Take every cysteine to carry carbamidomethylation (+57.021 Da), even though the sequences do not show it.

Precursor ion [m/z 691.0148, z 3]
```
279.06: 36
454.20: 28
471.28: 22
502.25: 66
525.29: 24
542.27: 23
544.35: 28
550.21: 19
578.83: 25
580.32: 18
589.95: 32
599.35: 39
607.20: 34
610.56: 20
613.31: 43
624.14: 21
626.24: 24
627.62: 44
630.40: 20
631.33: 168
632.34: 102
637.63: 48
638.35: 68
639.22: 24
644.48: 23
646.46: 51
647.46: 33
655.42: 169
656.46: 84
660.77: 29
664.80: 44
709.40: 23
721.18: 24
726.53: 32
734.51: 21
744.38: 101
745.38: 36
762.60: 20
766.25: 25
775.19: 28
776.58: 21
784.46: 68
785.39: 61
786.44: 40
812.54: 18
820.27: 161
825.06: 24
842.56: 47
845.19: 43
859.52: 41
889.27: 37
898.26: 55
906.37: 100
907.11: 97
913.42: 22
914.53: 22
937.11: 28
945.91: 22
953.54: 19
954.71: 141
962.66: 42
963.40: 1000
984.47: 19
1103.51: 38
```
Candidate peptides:
- DKVQALEEANNDLENKIQ - near certain
Matched intensity: 59%
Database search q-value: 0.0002
From protein: Keratin, type I cytoskeletal 9 (KRT9, P35527)
Location: 169-186
Observed mass: 2070.023 Da
Explained peaks:
454.20 → b4-NH3
471.28 → b4
502.25 → y4
525.29 → b5-NH3
542.27 → b5
544.35 → y9²⁺
613.31 → y5-H2O
631.33 → y5
638.35 → b6-NH3
639.22 → b6-NH3 isotope
644.48 → y11²⁺
655.42 → b6
656.46 → b6 isotope
744.38 → y6
745.38 → y6 isotope
784.46 → b7
859.52 → y7
906.37 → b16²⁺
913.42 → b8
954.71 → b17-NH3²⁺
963.40 → b17²⁺
984.47 → b9

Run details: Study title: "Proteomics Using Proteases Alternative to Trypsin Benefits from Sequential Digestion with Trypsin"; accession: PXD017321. Sample: Schizosaccharomyces pombe OY26. Conditions of this sample: strain: oy26; material: whole cell lysate; extract: in-gel digest with AspN. Proteins were cut into peptides with Asp-N. MS instrument: LTQ Orbitrap Elite | fragmentation: CID. Fragment tolerance: 0.5 m/z.